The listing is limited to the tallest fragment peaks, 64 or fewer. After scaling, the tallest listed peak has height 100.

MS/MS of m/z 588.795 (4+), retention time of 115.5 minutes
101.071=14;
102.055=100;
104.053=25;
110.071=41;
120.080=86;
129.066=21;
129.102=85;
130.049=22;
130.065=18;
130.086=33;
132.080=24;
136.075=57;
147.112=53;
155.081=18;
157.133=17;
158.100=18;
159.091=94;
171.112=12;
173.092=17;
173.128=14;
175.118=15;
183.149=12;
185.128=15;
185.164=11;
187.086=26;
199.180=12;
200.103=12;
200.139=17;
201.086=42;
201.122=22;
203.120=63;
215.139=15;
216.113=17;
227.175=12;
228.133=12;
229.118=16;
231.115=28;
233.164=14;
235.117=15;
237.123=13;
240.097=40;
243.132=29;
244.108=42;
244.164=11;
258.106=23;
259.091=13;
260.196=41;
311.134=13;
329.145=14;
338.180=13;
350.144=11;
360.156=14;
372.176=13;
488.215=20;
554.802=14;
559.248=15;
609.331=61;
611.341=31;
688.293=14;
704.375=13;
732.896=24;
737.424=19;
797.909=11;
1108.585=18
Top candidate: MVEQAEAEGWLEEIKPHDLK - 0.99
Chemical formula: C104H162N26O34S
Calculated mass: 2351.1467 Da
Intensity explained: 56%
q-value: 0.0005
Neutral mass: 2351.151 Da
Residues whose order the peaks leave open: M1-V2, A7-E8, E12-I14, P16-D18
Matched peaks: [(101.071, "imm Q"), (102.055, "imm E"), (104.053, "imm M"), (110.071, "imm H"), (129.102, "y1-H2O"), (130.086, "y1-NH3"), (147.112, "y1"), (159.091, "imm W"), (203.120, "a2"), (231.115, "b2"), (240.097, "int. AEG-H2O"), (258.106, "int. AEG"), (260.196, "y2"), (311.134, "int. EQA-H2O"), (329.145, "int. EQA"), (350.144, "int. PHD"), (360.156, "b3"), (372.176, "int. LEE"), (488.215, "b4"), (554.802, "y9++"), (559.248, "b5"), (609.331, "y5"), (611.341, "y10++"), (688.293, "b6"), (704.375, "y11++"), (732.896, "y12++"), (737.424, "y6"), (1108.585, "y9")]

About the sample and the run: The protein sample was treated with trypsin for digestion. Run on Q Exactive, fragmented with HCD.